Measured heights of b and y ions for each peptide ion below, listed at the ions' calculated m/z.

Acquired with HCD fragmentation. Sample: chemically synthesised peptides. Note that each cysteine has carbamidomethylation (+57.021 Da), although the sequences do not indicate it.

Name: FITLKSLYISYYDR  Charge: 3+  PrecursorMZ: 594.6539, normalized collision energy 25
m/z:175.119 rel_int:104 assignment:y(1), m/z:261.160 rel_int:216 assignment:b(2), m/z:290.146 rel_int:42 assignment:y(2),
m/z:308.640 rel_int:48 assignment:y(4)++, m/z:352.156 rel_int:49 assignment:y(5)++, m/z:362.207 rel_int:48 assignment:b(3),
m/z:408.698 rel_int:46 assignment:y(6)++, m/z:453.209 rel_int:298 assignment:y(3), m/z:475.292 rel_int:30 assignment:b(4),
m/z:483.787 rel_int:34 assignment:b(8)++, m/z:583.845 rel_int:12 assignment:b(10)++, m/z:603.386 rel_int:15 assignment:b(5),
m/z:616.273 rel_int:350 assignment:y(4), m/z:654.335 rel_int:122 assignment:y(10)++, m/z:690.419 rel_int:19 assignment:b(6),
m/z:703.305 rel_int:960 assignment:y(5), m/z:710.877 rel_int:57 assignment:y(11)++, m/z:761.401 rel_int:1000 assignment:y(12)++,
m/z:803.503 rel_int:66 assignment:b(7), m/z:816.389 rel_int:180 assignment:y(6), m/z:817.943 rel_int:73 assignment:y(13)++,
m/z:966.566 rel_int:389 assignment:b(8), m/z:979.452 rel_int:78 assignment:y(7), m/z:1079.650 rel_int:52 assignment:b(9),
m/z:1092.536 rel_int:27 assignment:y(8), m/z:1166.682 rel_int:12 assignment:b(10), m/z:1179.568 rel_int:84 assignment:y(9)

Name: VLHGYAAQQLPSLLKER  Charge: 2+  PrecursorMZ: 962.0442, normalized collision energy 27
m/z:175.119 rel_int:123 assignment:y(1), m/z:304.162 rel_int:60 assignment:y(2), m/z:350.219 rel_int:376 assignment:b(3),
m/z:407.240 rel_int:154 assignment:b(4), m/z:432.257 rel_int:116 assignment:y(3), m/z:545.341 rel_int:86 assignment:y(4),
m/z:570.303 rel_int:230 assignment:b(5), m/z:641.341 rel_int:245 assignment:b(6), m/z:658.425 rel_int:19 assignment:y(5),
m/z:712.378 rel_int:188 assignment:b(7), m/z:745.457 rel_int:23 assignment:y(6), m/z:787.438 rel_int:143 assignment:y(14)++,
m/z:840.436 rel_int:131 assignment:b(8), m/z:842.509 rel_int:627 assignment:y(7), m/z:855.968 rel_int:1000 assignment:y(15)++,
m/z:912.510 rel_int:96 assignment:y(16)++, m/z:955.594 rel_int:201 assignment:y(8), m/z:968.495 rel_int:191 assignment:b(9),
m/z:1081.579 rel_int:326 assignment:b(10), m/z:1083.652 rel_int:193 assignment:y(9), m/z:1211.711 rel_int:170 assignment:y(10),
m/z:1282.748 rel_int:289 assignment:y(11), m/z:1353.785 rel_int:226 assignment:y(12), m/z:1378.748 rel_int:31 assignment:b(13),
m/z:1491.832 rel_int:35 assignment:b(14), m/z:1516.848 rel_int:110 assignment:y(13), m/z:1573.870 rel_int:282 assignment:y(14),
m/z:1710.929 rel_int:18 assignment:y(15), m/z:1748.969 rel_int:26 assignment:b(16)

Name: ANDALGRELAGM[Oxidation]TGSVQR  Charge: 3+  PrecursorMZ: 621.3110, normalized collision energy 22
m/z:175.119 rel_int:46 assignment:y(1), m/z:186.087 rel_int:196 assignment:b(2), m/z:301.114 rel_int:231 assignment:b(3),
m/z:303.178 rel_int:32 assignment:y(2), m/z:324.177 rel_int:58 assignment:y(6)++, m/z:372.151 rel_int:197 assignment:b(4),
m/z:397.695 rel_int:105 assignment:y(7)++, m/z:402.246 rel_int:28 assignment:y(3), m/z:414.204 rel_int:60 assignment:b(8)++,
m/z:426.206 rel_int:146 assignment:y(8)++, m/z:461.724 rel_int:120 assignment:y(9)++, m/z:470.746 rel_int:114 assignment:b(9)++,
m/z:485.235 rel_int:133 assignment:b(5), m/z:489.278 rel_int:93 assignment:y(4), m/z:506.265 rel_int:81 assignment:b(10)++,
m/z:534.775 rel_int:61 assignment:b(11)++, m/z:546.299 rel_int:370 assignment:y(5), m/z:608.293 rel_int:198 assignment:b(12)++,
m/z:647.347 rel_int:473 assignment:y(6), m/z:658.817 rel_int:117 assignment:b(13)++, m/z:660.838 rel_int:72 assignment:y(12)++,
m/z:689.349 rel_int:1000 assignment:y(13)++, m/z:698.358 rel_int:19 assignment:b(7), m/z:730.844 rel_int:26 assignment:b(15)++,
m/z:745.891 rel_int:726 assignment:y(14)++, m/z:781.409 rel_int:487 assignment:y(15)++, m/z:794.383 rel_int:76 assignment:y(7),
m/z:827.401 rel_int:77 assignment:b(8), m/z:838.923 rel_int:792 assignment:y(16)++, m/z:851.404 rel_int:275 assignment:y(8),
m/z:922.441 rel_int:158 assignment:y(9), m/z:940.485 rel_int:154 assignment:b(9), m/z:1011.522 rel_int:273 assignment:b(10),
m/z:1068.543 rel_int:86 assignment:b(11)

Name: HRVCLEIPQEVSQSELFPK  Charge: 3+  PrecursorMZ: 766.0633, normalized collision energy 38
m/z:147.113 rel_int:137 assignment:y(1), m/z:244.166 rel_int:404 assignment:y(2), m/z:277.137 rel_int:86 assignment:b(4)++,
m/z:294.167 rel_int:20 assignment:b(2), m/z:317.184 rel_int:58 assignment:y(5)++, m/z:333.679 rel_int:59 assignment:b(5)++,
m/z:391.234 rel_int:128 assignment:y(3), m/z:398.200 rel_int:310 assignment:b(6)++, m/z:454.742 rel_int:74 assignment:b(7)++,
m/z:503.269 rel_int:23 assignment:b(8)++, m/z:504.318 rel_int:12 assignment:y(4), m/z:553.266 rel_int:72 assignment:b(4),
m/z:567.298 rel_int:24 assignment:b(9)++, m/z:666.350 rel_int:74 assignment:b(5), m/z:720.393 rel_int:60 assignment:y(6),
m/z:795.393 rel_int:1000 assignment:b(6), m/z:908.477 rel_int:412 assignment:b(7), m/z:935.483 rel_int:121 assignment:y(8),
m/z:1034.552 rel_int:56 assignment:y(9), m/z:1133.588 rel_int:22 assignment:b(9), m/z:1163.594 rel_int:27 assignment:y(10),
m/z:1262.631 rel_int:27 assignment:b(10), m/z:1388.706 rel_int:22 assignment:y(12)

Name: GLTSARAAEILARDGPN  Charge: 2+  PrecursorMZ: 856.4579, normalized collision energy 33
m/z:133.061 rel_int:55 assignment:y(1), m/z:171.113 rel_int:64 assignment:b(2), m/z:230.114 rel_int:272 assignment:y(2),
m/z:272.160 rel_int:56 assignment:b(3), m/z:287.135 rel_int:84 assignment:y(3), m/z:402.162 rel_int:47 assignment:y(4),
m/z:558.263 rel_int:51 assignment:y(5), m/z:586.331 rel_int:134 assignment:b(6), m/z:655.881 rel_int:262 assignment:b(13)++,
m/z:713.394 rel_int:1000 assignment:b(14)++, m/z:741.905 rel_int:114 assignment:b(15)++, m/z:742.384 rel_int:138 assignment:y(7),
m/z:790.431 rel_int:174 assignment:b(16)++, m/z:855.468 rel_int:118 assignment:y(8), m/z:857.448 rel_int:227 assignment:b(9),
m/z:970.532 rel_int:160 assignment:b(10), m/z:984.511 rel_int:50 assignment:y(9), m/z:1055.548 rel_int:106 assignment:y(10),
m/z:1083.616 rel_int:101 assignment:b(11), m/z:1126.585 rel_int:183 assignment:y(11), m/z:1154.653 rel_int:117 assignment:b(12)

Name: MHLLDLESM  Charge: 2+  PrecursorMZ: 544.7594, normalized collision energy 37
m/z:150.058 rel_int:1000 assignment:y(1), m/z:237.090 rel_int:608 assignment:y(2), m/z:269.107 rel_int:737 assignment:b(2),
m/z:382.191 rel_int:610 assignment:b(3), m/z:495.275 rel_int:88 assignment:b(4), m/z:610.302 rel_int:476 assignment:b(5),
m/z:723.386 rel_int:222 assignment:b(6), m/z:852.428 rel_int:90 assignment:b(7)